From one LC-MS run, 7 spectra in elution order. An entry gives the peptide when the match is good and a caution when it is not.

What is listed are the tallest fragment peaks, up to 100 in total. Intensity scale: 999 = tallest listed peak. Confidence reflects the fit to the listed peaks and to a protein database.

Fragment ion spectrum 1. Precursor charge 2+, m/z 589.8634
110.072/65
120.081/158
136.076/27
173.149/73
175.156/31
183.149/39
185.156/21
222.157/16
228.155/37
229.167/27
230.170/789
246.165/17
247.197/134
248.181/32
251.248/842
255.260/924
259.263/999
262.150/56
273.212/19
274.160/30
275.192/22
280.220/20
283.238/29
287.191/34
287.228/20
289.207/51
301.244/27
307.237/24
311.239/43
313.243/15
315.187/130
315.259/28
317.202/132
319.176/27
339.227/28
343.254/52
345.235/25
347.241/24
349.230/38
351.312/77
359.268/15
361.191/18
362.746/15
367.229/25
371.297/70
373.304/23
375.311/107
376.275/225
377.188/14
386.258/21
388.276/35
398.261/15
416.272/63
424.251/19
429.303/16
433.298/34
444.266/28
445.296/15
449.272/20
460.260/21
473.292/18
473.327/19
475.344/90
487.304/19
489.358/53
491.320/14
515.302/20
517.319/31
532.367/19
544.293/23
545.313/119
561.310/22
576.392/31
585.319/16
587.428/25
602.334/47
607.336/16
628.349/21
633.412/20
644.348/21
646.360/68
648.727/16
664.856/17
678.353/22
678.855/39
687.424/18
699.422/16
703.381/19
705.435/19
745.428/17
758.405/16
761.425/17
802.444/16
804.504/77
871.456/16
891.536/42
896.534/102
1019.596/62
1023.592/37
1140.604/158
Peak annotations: 376.275 (y1), 475.344 (y2), 532.367 (y3), 633.412 (y4), 317.202 (b1), 416.272 (b2), 545.313 (b3), 646.360 (b4), 703.381 (b5), 802.444 (b6), 745.428 (y5-NH3), 398.261 (b2-H2O), 628.349 (b4-H2O), 289.207 (a1), 388.276 (a2), 517.319 (a3), 230.170 (whole tag)
Rank 1: (+229.16)-SVETGVK(+229.16) isolated at M+1
Confidence in the match: very likely
Modified residues: a TMT 6/10/11-plex tag on the N-terminus and a TMT 6/10/11-plex tag on K7
Bond coverage: 6 of 6
Organism: Pisum sativum
Precursor neutral mass: 1177.712 Da (M+1 peak)

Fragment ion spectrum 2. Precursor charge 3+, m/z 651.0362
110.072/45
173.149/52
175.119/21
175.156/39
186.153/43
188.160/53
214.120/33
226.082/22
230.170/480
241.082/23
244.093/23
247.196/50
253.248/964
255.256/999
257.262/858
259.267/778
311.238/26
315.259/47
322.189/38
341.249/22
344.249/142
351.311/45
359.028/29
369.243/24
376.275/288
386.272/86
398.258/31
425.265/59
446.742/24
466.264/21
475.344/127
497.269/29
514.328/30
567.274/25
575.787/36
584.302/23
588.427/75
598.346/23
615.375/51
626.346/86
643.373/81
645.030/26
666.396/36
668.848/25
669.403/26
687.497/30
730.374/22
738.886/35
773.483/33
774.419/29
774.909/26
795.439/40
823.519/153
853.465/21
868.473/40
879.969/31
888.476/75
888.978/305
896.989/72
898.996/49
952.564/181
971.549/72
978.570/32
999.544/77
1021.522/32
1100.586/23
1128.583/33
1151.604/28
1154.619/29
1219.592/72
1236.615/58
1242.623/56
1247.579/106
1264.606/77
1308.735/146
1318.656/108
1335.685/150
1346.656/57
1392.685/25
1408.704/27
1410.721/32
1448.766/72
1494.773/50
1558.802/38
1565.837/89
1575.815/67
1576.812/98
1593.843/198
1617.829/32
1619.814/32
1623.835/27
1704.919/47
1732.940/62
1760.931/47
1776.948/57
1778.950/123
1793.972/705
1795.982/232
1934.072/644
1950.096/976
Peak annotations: 376.275 (y1), 475.344 (y2), 588.427 (y3), 687.497 (y4), 344.249 (y4++), 952.564 (y6), 1308.735 (y9), 1565.837 (y11), 386.272 (b1), 514.328 (b2), 643.373 (b3), 322.189 (b3++), 999.544 (b6), 575.787 (b7++), 1264.606 (b8), 738.886 (b10++), 1575.815 (b11), 774.419 (y11-H2O++), 774.909 (y11-NH3++), 626.346 (b3-NH3), 853.465 (b5-NH3), 567.274 (b7-NH3++), 1247.579 (b8-NH3), 1346.656 (b9-NH3), 730.374 (b10-NH3++), 1558.802 (b11-NH3), 615.375 (a3), 971.549 (a6), 1236.615 (a8), 645.030 (p-H2O+++), 230.170 (whole tag), 1576.812 (b11 isotope)
Rank 1: (+229.16)-RQEINEENVIVK(+229.16) with a sodium ion in place of a proton (+21.982 Da); the site is not settled
Confidence in the match: very likely
Precursor neutral mass: 1950.087 Da

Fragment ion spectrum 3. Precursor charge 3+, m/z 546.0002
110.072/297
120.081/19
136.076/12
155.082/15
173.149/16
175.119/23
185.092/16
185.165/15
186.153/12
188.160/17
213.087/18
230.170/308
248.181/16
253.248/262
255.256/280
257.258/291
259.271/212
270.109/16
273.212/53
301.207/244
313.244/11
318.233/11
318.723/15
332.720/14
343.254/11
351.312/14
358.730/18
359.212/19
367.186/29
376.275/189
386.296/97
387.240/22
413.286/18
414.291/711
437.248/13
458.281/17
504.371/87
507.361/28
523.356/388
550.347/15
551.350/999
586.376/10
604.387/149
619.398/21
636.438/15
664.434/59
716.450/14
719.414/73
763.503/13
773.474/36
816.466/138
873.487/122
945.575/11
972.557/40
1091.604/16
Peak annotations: 376.275 (y1), 604.387 (y2), 719.414 (y3), 816.466 (y4), 873.487 (y5), 437.248 (y5++), 972.557 (y6), 301.207 (b1), 414.291 (b2), 551.350 (b3), 664.434 (b4), 332.720 (b4++), 763.503 (b5), 586.376 (y2-H2O), 273.212 (a1), 386.296 (a2), 523.356 (a3), 636.438 (a4), 155.082 (internal GP), 185.092 (internal PD-CO), 213.087 (internal PD), 270.109 (internal GPD), 110.072 (imm H), 230.170 (whole tag)
Rank 1: (+229.16)-ALHIVGPDK(+100.02)K(+229.16)
Confidence in the match: very likely
Modified residues: a TMT 6/10/11-plex tag on the N-terminus, succinylation on K9 and a TMT 6/10/11-plex tag on K10
Error: +1.6 ppm
Bond coverage: 9 of 9
Organism: Pisum sativum
Precursor neutral mass: 1634.979 Da

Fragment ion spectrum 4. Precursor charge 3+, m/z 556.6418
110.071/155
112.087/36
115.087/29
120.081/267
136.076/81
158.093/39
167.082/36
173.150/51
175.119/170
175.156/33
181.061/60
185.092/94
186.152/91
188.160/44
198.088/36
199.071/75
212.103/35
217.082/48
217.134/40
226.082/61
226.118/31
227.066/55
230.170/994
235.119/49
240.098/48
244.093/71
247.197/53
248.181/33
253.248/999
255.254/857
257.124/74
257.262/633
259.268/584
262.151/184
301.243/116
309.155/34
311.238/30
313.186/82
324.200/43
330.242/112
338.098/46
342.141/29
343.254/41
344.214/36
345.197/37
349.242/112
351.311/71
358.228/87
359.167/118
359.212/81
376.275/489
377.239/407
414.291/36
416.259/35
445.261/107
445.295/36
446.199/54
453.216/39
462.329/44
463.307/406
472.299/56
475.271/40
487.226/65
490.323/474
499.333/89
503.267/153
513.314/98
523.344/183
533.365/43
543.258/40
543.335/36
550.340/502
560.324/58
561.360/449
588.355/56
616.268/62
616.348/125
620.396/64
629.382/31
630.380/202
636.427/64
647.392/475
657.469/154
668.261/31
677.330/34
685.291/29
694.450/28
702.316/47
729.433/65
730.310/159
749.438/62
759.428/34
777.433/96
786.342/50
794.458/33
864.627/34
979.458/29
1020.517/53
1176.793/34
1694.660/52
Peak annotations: 376.275 (y1), 463.307 (y2), 550.340 (y3), 647.392 (y4), 324.200 (y4++), 377.239 (b1), 490.323 (b2), 561.360 (b3), 777.433 (b5), 1020.517 (b7), 445.295 (y2-H2O), 629.382 (y4-H2O), 630.380 (b4-H2O), 759.428 (b5-H2O), 349.242 (a1), 462.329 (a2), 533.365 (a3), 749.438 (a5), 120.081 (imm F), 230.170 (whole tag)
Rank 1: (+229.16)-FLASEQDPSSK(+229.16) isolated at M+1
Confidence in the match: near certain
Modified residues: a TMT 6/10/11-plex tag on the N-terminus and a TMT 6/10/11-plex tag on K11
Bond coverage: 8 of 10
Organism: Pisum sativum
Precursor neutral mass: 1666.904 Da (M+1 peak)

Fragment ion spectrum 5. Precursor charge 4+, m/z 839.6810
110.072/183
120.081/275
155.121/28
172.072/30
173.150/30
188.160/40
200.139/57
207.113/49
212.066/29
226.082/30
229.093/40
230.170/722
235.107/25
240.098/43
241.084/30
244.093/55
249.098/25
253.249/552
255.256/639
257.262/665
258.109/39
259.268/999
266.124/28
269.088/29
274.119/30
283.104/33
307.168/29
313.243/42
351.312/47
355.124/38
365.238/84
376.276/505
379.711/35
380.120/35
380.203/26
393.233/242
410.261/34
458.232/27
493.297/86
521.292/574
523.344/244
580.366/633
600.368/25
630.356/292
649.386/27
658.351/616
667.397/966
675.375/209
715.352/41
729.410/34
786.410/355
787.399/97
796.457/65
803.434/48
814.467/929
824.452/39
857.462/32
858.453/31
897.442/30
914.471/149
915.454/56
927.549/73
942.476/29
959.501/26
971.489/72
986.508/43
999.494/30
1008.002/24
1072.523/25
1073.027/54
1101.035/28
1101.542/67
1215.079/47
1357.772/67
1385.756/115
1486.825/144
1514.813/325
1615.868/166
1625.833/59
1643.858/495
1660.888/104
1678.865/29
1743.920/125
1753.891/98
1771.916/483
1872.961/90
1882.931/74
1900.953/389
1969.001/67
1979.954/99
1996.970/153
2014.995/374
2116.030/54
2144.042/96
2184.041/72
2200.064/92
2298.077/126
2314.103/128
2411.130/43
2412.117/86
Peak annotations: 376.276 (y1), 523.344 (y2), 580.366 (y3), 667.397 (y4), 814.467 (y5), 927.549 (y6), 393.233 (b1), 521.292 (b2), 658.351 (b3), 786.410 (b4), 914.471 (b5), 971.489 (b6), 1514.813 (b9), 1643.858 (b10), 1771.916 (b11), 1900.953 (b12), 2014.995 (b13), 1008.002 (b13++), 2144.042 (b14), 1072.523 (b14++), 715.352 (b14+++), 1101.035 (b15++), 1215.079 (b17++), 649.386 (y4-H2O), 796.457 (y5-H2O), 897.442 (b5-NH3), 1625.833 (b10-H2O), 1753.891 (b11-H2O), 1882.931 (b12-H2O), 942.476 (b12-NH3++), 999.494 (b13-NH3++), 2184.041 (b15-NH3), 2298.077 (b16-NH3), 2411.130 (b17-H2O), 2412.117 (b17-NH3), 365.238 (a1), 493.297 (a2), 630.356 (a3), 1486.825 (a9), 1615.868 (a10), 1743.920 (a11), 1872.961 (a12), 172.072 (internal GN), 207.113 (internal FS-CO), 226.082 (internal EN-H2O), 229.093 (internal NN), 235.107 (internal FS), 240.098 (internal EQ-H2O), 244.093 (internal EN), 258.109 (internal EQ), 266.124 (internal QH), 600.368 (internal QGGK(+229.16)), 110.072 (imm H), 120.081 (imm F), 230.170 (whole tag), 1073.027 (b14++ isotope), 1101.542 (b15++ isotope)
Rank 1: (+229.16)-YQHQQGGK(+229.16)Q(+0.98)EQENEGNNIFSGFK(+229.16)
Confidence in the match: likely
Alternative assignments: (+229.16)-YQHQQ(+0.98)GGK(+229.16)QEQENEGNNIFSGFK(+229.16) (long shot)
Positional isomers that this scan does not fully resolve.
Precursor neutral mass: 3354.695 Da

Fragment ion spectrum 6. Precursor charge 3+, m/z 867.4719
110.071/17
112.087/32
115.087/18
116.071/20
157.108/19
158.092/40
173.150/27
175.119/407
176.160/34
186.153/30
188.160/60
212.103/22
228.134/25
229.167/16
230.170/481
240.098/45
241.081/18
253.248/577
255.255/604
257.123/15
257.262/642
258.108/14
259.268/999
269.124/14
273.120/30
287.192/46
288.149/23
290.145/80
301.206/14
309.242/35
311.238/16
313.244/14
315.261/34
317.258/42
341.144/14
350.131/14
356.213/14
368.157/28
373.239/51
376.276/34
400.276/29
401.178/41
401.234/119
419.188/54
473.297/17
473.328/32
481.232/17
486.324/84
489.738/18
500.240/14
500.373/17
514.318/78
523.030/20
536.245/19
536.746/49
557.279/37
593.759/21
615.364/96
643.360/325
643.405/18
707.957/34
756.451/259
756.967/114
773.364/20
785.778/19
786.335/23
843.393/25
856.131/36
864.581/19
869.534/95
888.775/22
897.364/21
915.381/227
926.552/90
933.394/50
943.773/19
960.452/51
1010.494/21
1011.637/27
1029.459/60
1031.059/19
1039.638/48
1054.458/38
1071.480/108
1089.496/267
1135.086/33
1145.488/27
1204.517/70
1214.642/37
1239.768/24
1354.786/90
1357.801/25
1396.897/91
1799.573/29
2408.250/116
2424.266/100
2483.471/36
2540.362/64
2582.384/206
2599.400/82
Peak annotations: 175.119 (y1), 290.145 (y2), 419.188 (y3), 288.149 (y4++), 960.452 (y7), 1089.496 (y8), 1204.517 (y9), 287.192 (b1), 401.234 (b2), 514.318 (b3), 643.360 (b4), 756.451 (b5), 869.534 (b6), 926.552 (b7), 1039.638 (b8), 1396.897 (b9), 157.108 (y1-H2O), 158.092 (y1-NH3), 273.120 (y2-NH3), 401.178 (y3-H2O), 557.279 (y4-H2O), 1071.480 (y8-H2O), 536.245 (y8-H2O++), 536.746 (y8-NH3++), 593.759 (y9-H2O++), 2408.250 (b17-H2O), 373.239 (a2), 486.324 (a3), 615.364 (a4), 1011.637 (a8), 112.087 (imm R-NH3), 230.170 (whole tag)
Rank 1: (+229.16)-GNLELLGLK(+229.16)N(+0.98)EQQEREDR
Confidence in the match: very likely
Modified residues: a TMT 6/10/11-plex tag on the N-terminus, a TMT 6/10/11-plex tag on K9 and deamidation on N10
Error: -1.3 ppm
Bond coverage: 15 of 17
Precursor neutral mass: 2599.394 Da

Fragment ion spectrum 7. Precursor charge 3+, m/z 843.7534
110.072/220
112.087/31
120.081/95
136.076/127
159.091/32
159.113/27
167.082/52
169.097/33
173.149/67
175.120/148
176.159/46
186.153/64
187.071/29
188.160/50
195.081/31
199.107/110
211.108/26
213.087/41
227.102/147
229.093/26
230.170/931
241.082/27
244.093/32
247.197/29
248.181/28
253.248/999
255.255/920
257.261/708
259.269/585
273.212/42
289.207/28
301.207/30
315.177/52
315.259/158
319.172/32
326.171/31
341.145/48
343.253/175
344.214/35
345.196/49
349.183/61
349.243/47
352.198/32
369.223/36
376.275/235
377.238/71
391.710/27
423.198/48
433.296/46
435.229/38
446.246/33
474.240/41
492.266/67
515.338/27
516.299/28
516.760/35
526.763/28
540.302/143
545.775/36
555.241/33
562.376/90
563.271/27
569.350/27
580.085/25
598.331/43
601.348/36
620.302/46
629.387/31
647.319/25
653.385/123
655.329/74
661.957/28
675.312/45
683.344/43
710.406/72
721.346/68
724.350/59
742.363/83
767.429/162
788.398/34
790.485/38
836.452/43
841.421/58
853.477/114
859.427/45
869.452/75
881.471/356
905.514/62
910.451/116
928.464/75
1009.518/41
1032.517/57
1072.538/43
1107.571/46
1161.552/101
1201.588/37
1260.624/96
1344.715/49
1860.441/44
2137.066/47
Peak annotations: 175.120 (y1), 349.183 (y3), 563.271 (y5), 620.302 (y6), 721.346 (y7), 1072.538 (y10), 377.238 (b1), 492.266 (b2), 655.329 (b3), 742.363 (b4), 841.421 (b5), 928.464 (b6), 724.350 (b4-H2O), 910.451 (b6-H2O), 1009.518 (b7-H2O), 349.243 (a1), 110.072 (imm H), 112.087 (imm R-NH3), 120.081 (imm F), 136.076 (imm Y), 230.170 (whole tag)
Rank 1: (+229.16)-FDYSVSVAGDSVTLHTGVDSSR isolated at M+1
Confidence in the match: near certain
Modified residues: a TMT 6/10/11-plex tag on the N-terminus
Bond coverage: 12 of 21
Organism: Pisum sativum
Precursor neutral mass: 2528.238 Da (M+1 peak)

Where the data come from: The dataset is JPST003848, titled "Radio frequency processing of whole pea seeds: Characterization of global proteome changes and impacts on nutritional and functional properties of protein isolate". The sample originates from Lathyrus oleraceus subsp. oleraceus. For digestion, trypsin was used. Mass spectrometer: Q Exactive.